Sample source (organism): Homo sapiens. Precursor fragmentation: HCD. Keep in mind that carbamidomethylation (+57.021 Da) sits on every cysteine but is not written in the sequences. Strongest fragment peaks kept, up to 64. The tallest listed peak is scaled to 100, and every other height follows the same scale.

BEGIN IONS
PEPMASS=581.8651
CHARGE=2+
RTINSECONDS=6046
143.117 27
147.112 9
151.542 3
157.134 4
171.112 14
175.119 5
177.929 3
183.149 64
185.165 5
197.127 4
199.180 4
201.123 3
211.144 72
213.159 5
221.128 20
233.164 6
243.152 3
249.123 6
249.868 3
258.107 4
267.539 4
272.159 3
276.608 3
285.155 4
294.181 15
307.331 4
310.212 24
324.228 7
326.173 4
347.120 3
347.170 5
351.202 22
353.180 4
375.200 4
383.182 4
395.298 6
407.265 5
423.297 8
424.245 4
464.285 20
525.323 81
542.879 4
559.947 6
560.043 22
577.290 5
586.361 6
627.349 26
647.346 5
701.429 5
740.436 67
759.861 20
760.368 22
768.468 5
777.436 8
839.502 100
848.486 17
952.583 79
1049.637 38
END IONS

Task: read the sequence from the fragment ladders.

Given a precursor m/z of 581.8651 and a charge of 2+, the neutral mass equals 1161.716 Da.

From a start of water plus a proton (19.018), the y ions read from the C-terminal end:
y1 147.112: +128.094 = K
y2 294.181: +147.069 = F
y3 351.202: +57.021 = G
y4 464.285: +113.083 = L/I
y5 627.349: +163.064 = Y
y6 740.436: +113.087 = L/I
y7 839.502: +99.066 = V
y8 952.583: +113.081 = L/I
y9 1049.637: +97.054 = P
The last y ion falls 113.09 short of MH+, which corresponds to L/I

Reading the b ions from the N-terminus, with a proton (1.007) as the start:
b2 211.144: +210.137 = a gap that may be L/I + P (this step gives no order)
b3 324.228: +113.084 = L/I
b4 423.297: +99.069 = V

So the match is IPLVIYLGFK, and its mass works out to 1161.716 Da. The steps do not tell L from I, so the letters chosen there are not shown by the ladders.

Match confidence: almost certain
Ion assignments: 839.502 is y_7, 525.323 is y_9++, 952.583 is y_8, 211.144 is b_2, 740.436 is y_6, 183.149 is a_2, 1049.637 is y_9, 143.117 is internal LG-CO, 627.349 is y_5, 310.212 is internal PLV, 351.202 is y_3, 464.285 is y_4, 294.181 is y_2, 171.112 is internal LG, 147.112 is y_1, 423.297 is b_4, 324.228 is b_3, 586.361 is internal PLVIY, 213.159 is internal LV, 185.165 is internal LV-CO